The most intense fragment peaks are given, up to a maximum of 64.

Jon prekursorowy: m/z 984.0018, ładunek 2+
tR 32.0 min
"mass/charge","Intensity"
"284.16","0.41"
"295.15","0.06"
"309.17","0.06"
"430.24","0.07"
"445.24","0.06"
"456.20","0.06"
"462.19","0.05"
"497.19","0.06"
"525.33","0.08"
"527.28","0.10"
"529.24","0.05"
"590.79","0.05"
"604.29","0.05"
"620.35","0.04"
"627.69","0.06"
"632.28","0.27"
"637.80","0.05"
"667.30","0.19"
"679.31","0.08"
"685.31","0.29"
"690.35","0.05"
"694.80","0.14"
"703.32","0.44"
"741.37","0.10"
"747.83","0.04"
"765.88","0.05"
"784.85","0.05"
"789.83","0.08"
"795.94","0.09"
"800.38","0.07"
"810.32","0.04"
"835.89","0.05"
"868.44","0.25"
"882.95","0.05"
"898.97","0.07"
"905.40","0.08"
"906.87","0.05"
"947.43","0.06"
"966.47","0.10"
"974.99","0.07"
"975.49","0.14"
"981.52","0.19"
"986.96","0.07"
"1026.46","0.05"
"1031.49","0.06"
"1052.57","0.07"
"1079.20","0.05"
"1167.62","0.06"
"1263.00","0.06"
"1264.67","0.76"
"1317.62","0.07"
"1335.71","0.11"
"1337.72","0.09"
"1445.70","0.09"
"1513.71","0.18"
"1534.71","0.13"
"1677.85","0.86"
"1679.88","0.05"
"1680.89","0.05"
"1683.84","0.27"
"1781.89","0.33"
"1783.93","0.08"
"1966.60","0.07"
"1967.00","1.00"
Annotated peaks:
y3 +PPA 284.16
y5 +KL 525.33
y11 1167.62
y12 +P 1264.67
y13 +A 1335.71
b7 632.28
b8 +A 703.32
b9 +P 800.38
b11 +PE 1026.46
b17 1683.84
y10-H2O 1052.57
y10-NH3++ 527.28
b8-H2O 685.31
parent-H2O++ 974.99
parent-NH3++ 975.49
parent 1967.00
Best match: SAASSEVAPPETDISKLPPA (prob. 90%)
Modified residues: none
Backbone bonds with an ion: 6 of 19
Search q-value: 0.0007
Peptide ends: one end was not made by the enzyme

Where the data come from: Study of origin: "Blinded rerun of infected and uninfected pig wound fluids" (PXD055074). The sample was obtained from Sus scrofa domesticus. Recorded for this sample: material: wound fluid from dressing; time: 24 hours post infection (day 1); extract: endogenous peptides (30 kDa filtrate). The proteins had been digested by trypsin. The spectra were recorded on timsTOF HT.